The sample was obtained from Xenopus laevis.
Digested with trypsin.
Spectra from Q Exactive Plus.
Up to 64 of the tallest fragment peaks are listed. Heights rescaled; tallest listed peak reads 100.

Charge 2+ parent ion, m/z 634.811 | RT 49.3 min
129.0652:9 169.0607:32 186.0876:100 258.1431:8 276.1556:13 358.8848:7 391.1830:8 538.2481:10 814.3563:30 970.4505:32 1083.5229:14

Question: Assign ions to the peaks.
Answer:
- y2, 276.1556
- y3, 391.1830
- y4, 538.2481
- y6, 814.3563
- y8, 970.4505
- y9, 1083.5229
- b2, 186.0876
- y2-H2O, 258.1431
- b2-NH3, 169.0607

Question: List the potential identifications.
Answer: GQLGVEFFDEK
Match confidence: near certain

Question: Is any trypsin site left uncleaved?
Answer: None were missed.

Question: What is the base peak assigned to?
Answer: The peak at m/z 186.0876 comes from b2, that is, the first 2 residues (GQ), charge 1+.